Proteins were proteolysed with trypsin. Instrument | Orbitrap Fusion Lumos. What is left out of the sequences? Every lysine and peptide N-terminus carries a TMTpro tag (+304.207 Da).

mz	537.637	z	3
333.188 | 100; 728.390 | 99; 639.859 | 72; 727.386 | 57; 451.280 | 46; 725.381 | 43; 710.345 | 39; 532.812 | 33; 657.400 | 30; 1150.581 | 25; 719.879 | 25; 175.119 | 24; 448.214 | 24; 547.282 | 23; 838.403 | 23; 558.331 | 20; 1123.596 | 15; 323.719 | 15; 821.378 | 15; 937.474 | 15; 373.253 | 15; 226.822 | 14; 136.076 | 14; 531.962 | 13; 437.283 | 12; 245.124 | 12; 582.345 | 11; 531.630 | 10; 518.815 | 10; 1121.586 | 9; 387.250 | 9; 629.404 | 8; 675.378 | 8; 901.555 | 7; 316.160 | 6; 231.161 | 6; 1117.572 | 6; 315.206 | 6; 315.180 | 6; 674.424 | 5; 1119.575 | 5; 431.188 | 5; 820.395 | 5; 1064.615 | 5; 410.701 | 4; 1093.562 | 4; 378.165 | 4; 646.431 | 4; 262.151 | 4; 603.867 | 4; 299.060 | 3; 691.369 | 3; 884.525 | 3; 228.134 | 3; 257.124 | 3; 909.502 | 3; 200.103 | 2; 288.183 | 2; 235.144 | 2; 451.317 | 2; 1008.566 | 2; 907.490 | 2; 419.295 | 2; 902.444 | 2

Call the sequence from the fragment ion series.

The precursor ion (m/z 537.637, charge 3+) has a neutral mass of 1609.889 Da.

y series (read from the C-terminus; start 19.018, water plus a proton):
y1 175.119: +156.101 = R
y2 262.151: +87.032 = S
y3 333.188: +71.037 = A
y4 448.214: +115.026 = D
y5 547.282: +99.068 = V
y6 710.345: +163.063 = Y
y7 838.403: +128.058 = Q
y8 937.474: +99.071 = V
y ion 1093.562: +156.088 = possibly R, or G + V (order not shown)
y ion 1150.581: +57.019 = G
Whole peptide (MH+) minus the last y ion: 460.32 = R with the terminal +304.21

Reading from the N-terminal end, the b series starts at a proton (1.007):
b ion 674.424: +673.417 = a stretch that the mass alone does not identify
b ion 901.555: +227.131 = possibly A + R, or L/I + N, or Q + V (order not shown)
b ion 1064.615: +163.060 = Y

Partial sequence: RG<gap 156.088>VQYVDASR.

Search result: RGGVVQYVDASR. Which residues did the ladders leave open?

GV weighs 156.090, for the gap of 156.088.
The whole peptide comes to 1609.886 Da, against 1609.889 measured.

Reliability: secure, 99%
Annotated peaks: 333.188 y3; 639.859 b9^2; 451.280 b6^2; 710.345 y6; 532.812 b7^2; 657.400 b4-17; 1150.581 y11; 175.119 y1; 448.214 y4; 547.282 y5; 838.403 y7; 558.331 b3-17; 821.378 y7-17; 937.474 y8; 136.076 imm(Y); 531.962 precursor-17^3; 245.124 y2-17; 582.345 b8^2; 531.630 precursor-18^3; 387.250 b5^2; 675.378 b10^2; 901.555 b6; 316.160 y3-17; 231.161 b1^2; 315.180 y3-18; 674.424 b4; 431.188 y4-17; 820.395 y7-18; 1064.615 b7; 410.701 y7-18^2; 1093.562 y10; 378.165 internal YVD; 646.431 a4; 262.151 y2; 884.525 b6-17; 228.134 internal VQ; 288.183 b3^2